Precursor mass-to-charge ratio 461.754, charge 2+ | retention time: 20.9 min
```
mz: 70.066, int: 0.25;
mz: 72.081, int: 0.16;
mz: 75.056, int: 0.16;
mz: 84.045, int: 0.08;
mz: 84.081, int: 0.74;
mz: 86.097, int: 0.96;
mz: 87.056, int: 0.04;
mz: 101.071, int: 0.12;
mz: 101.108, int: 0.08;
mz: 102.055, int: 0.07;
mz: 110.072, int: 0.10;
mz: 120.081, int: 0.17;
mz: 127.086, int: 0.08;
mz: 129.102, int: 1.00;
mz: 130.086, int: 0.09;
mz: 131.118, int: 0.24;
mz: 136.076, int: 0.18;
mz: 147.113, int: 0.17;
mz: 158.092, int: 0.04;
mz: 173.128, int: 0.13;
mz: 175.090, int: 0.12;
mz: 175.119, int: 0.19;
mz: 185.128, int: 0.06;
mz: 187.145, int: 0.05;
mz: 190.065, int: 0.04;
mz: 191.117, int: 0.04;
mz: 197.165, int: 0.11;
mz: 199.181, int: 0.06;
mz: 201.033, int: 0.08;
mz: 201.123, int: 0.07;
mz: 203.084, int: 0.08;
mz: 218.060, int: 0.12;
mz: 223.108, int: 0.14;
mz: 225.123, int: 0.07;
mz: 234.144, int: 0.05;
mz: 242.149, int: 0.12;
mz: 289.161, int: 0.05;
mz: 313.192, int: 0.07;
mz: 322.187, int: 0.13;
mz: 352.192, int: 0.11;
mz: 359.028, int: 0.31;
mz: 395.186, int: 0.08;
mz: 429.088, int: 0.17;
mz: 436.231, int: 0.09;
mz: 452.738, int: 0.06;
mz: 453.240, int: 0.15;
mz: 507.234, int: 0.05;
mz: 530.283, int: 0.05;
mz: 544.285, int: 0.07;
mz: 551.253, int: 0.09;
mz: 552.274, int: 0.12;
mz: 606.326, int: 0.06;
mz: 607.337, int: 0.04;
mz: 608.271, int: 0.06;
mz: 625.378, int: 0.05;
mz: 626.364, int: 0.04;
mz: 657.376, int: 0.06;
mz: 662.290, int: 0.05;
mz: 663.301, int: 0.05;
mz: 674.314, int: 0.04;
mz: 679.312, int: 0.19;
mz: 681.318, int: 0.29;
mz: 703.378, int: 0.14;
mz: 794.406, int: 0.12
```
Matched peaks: E-H2O immonium 84.045 | K-NH3 immonium 84.081 | L/I immonium 86.097 | a(1) 101.108 | E immonium 102.055 | F immonium 120.081 | y(1)-NH3 158.092 | y(1) 175.119 | y(2) 322.187 | parent-NH3++ 453.240 | y(4) 552.274 | y(5) 681.318 | y(6) 794.406
Assignment: KIETEFR
Assignment confidence: 99%
Formula: C41H67N11O13
Theoretical neutral mass: 921.4920 Da
Explained intensity: 35%
Cleavages seen: 5 of 6
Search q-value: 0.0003
Neutral mass: 921.493 Da
Order not fixed by the main ion series: T4-E5

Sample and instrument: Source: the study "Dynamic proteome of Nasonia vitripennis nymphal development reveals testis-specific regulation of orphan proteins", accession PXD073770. Source organism: Nasonia vitripennis. Cleavage enzyme: trypsin. Mass spectrometer: Q Exactive HF.